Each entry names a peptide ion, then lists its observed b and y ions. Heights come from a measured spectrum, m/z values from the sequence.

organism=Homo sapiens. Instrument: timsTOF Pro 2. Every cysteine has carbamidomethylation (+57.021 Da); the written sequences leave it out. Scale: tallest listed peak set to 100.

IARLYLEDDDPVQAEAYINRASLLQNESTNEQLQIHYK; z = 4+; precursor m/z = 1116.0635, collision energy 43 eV
447.235 63 <y3>, 465.264 86 <y7++>, 637.330 100 <y10++>, 700.856 57 <b12++>, 801.462 71 <y6>, 979.503 85 <y16++>, 1089.557 23 <b9>, 1204.584 91 <b10>,
1273.654 28 <y10>, 1309.167 50 <b23++>, 1429.738 77 <b25++>

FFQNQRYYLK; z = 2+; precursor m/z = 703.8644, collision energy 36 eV
260.197 100 <y2>, 423.260 96 <y3>, 586.324 77 <y4>, 821.405 58 <b6>, 870.483 43 <y6>, 984.469 57 <b7>, 984.526 78 <y7>, 1112.585 61 <y8>,
1147.532 83 <b8>, 1259.653 76 <y9>, 1260.616 85 <b9>

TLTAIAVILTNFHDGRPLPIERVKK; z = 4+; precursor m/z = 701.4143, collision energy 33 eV
670.413 80 <b7>, 954.034 89 <y16++>, 1010.576 88 <y17++>, 1067.118 67 <y18++>, 1116.652 100 <y19++>, 1152.171 37 <y20++>

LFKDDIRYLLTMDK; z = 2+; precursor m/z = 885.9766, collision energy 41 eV
393.180 48 <y3>, 494.228 76 <y4>, 504.282 92 <b4>, 607.312 57 <y5>, 619.309 50 <b5>, 732.393 51 <b6>, 888.494 40 <b7>, 1152.645 100 <y9>,
1164.641 44 <b9>, 1277.725 57 <b10>, 1378.773 39 <b11>, 1509.813 58 <b12>, 1510.793 55 <y12>, 1624.840 61 <b13>

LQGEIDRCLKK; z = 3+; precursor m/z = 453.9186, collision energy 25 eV
388.292 26 <y3>, 410.229 34 <y6++>, 466.771 62 <y7++>, 531.292 12 <y8++>, 548.323 22 <y4>, 559.803 88 <y9++>, 607.322 78 <b10++>, 623.832 100 <y10++>,
704.424 32 <y5>, 819.451 35 <y6>, 932.535 23 <y7>, 972.457 24 <b8>, 1061.577 21 <y8>, 1085.541 21 <b9>, 1118.599 22 <y9>

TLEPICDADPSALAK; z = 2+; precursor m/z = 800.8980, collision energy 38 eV
215.139 43 <b2>, 218.150 23 <y2>, 344.182 46 <b3>, 441.234 7 <b4>, 554.318 82 <b5>, 586.356 100 <y6>, 701.383 62 <y7>, 714.349 27 <b6>,
772.420 50 <y8>, 887.447 54 <y9>, 1015.440 17 <b9>, 1047.478 59 <y10>, 1112.493 57 <b10>, 1160.562 28 <y11>, 1199.525 25 <b11>, 1257.614 84 <y12>,
1383.646 24 <b13>

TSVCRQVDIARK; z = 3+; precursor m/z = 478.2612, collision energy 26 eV
301.685 53 <y5++>, 366.677 49 <b6++>, 374.251 43 <y3>, 448.186 28 <b4>, 473.724 44 <b8++>, 487.335 45 <y4>, 493.299 11 <y8++>, 573.314 55 <y9++>,
602.362 64 <y5>, 622.848 100 <y10++>, 643.835 27 <b11++>, 666.364 54 <y11++>, 701.430 36 <y6>, 732.346 17 <b6>, 829.489 33 <y7>, 831.414 19 <b7>,
946.441 31 <b8>

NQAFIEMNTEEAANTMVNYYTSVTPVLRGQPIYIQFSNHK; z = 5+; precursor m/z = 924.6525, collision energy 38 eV
243.109 100 <b2>, 314.146 14 <b3>, 398.215 51 <y3>, 461.214 31 <b4>, 574.298 40 <b5>, 575.306 38 <y9++>, 632.315 4 <y5>, 703.341 26 <b6>,
760.374 30 <y6>, 834.381 18 <b7>, 900.499 68 <y15++>, 948.424 40 <b8>, 949.026 33 <y16++>, 999.550 35 <y17++>, 1036.521 30 <y8>, 1049.084 48 <y18++>,
1049.472 14 <b9>, 1092.600 51 <y19++>, 1143.124 22 <y20++>, 1149.605 19 <y9>, 1178.515 32 <b10>, 1224.655 53 <y21++>, 1306.187 24 <y22++>, 1363.208 40 <y23++>,
1378.594 10 <b12>, 1412.743 23 <y24++>, 1623.266 60 <b29++>

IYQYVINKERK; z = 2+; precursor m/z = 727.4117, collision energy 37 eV
277.155 72 <b2>, 303.214 54 <y2>, 405.213 100 <b3>, 432.257 33 <y3>, 560.352 53 <y4>, 568.277 43 <b4>, 667.345 21 <b5>, 674.394 62 <y5>,
780.429 37 <b6>, 787.478 60 <y6>, 886.547 56 <y7>, 1049.610 38 <y8>, 1177.669 52 <y9>, 1340.732 22 <y10>

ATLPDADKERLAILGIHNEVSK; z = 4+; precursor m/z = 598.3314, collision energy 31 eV
234.145 32 <y2>, 286.176 34 <b3>, 333.213 21 <y3>, 357.182 61 <y6++>, 442.235 100 <y8++>, 462.256 30 <y4>, 498.777 71 <y9++>, 549.283 30 <b10++>,
555.319 51 <y10++>, 576.299 61 <y5>, 590.838 44 <y11++>, 697.886 69 <b13++>, 713.358 39 <y6>, 725.430 37 <y13++>, 782.938 23 <b15++>, 789.952 38 <y14++>,
826.442 39 <y7>, 853.999 73 <y15++>, 883.463 43 <y8>, 911.513 46 <y16++>, 947.031 77 <y17++>, 996.547 55 <y9>, 1004.545 79 <y18++>, 1053.071 40 <y19++>,
1109.613 18 <y20++>, 1109.631 24 <y10>, 1180.668 24 <y11>, 1281.680 43 <b12>, 1293.753 32 <y12>

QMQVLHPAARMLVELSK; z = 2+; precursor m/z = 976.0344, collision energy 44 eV
347.229 90 <y3>, 476.271 94 <y4>, 575.340 60 <y5>, 600.317 40 <b5>, 688.424 51 <y6>, 737.376 67 <b6>, 975.566 77 <y8>, 976.503 100 <b9>,
1046.603 67 <y9>, 1117.640 55 <y10>, 1214.693 49 <y11>, 1351.751 34 <y12>, 1464.836 17 <y13>

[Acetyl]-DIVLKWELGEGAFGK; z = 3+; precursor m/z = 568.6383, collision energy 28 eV
271.129 56 <b2>, 370.197 21 <b3>, 483.281 20 <b4>, 547.269 53 <y10++>, 611.317 100 <y11++>, 667.859 74 <y12++>, 677.356 4 <b12++>, 717.393 57 <y13++>,
1221.626 33 <y11>

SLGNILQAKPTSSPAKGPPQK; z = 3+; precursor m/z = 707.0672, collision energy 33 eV
201.123 43 <b2>, 372.188 59 <b4>, 372.224 46 <y3>, 411.745 48 <y8++>, 469.277 50 <y4>, 485.272 30 <b5>, 526.298 32 <y5>, 562.327 44 <b11++>,
597.828 50 <y12++>, 654.393 74 <y6>, 661.875 60 <y13++>, 697.394 56 <y14++>, 697.886 66 <b14++>, 725.430 51 <y7>, 726.414 55 <b7>, 733.404 49 <b15++>,
761.423 61 <y15++>, 797.452 57 <b8>, 817.965 84 <y16++>, 822.483 37 <y8>, 874.489 100 <b18++>, 874.507 57 <y17++>, 909.515 23 <y9>, 931.528 46 <y18++>,
960.039 71 <y19++>, 996.547 55 <y10>, 1097.595 28 <y11>, 1194.648 13 <y12>, 1210.679 24 <b12>, 1297.711 36 <b13>, 1394.764 28 <b14>

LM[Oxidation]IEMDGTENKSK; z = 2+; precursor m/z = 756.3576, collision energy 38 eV
261.127 100 <b2>, 362.240 30 <y3>, 374.211 32 <b3>, 476.283 16 <y4>, 503.253 15 <b4>, 605.325 60 <y5>, 634.294 36 <b5>, 706.373 29 <y6>,
749.321 10 <b6>, 763.394 39 <y7>, 878.421 38 <y8>, 1009.462 66 <y9>, 1138.505 17 <y10>, 1150.475 39 <b10>, 1251.589 26 <y11>, 1365.603 7 <b12>,
1398.624 33 <y12>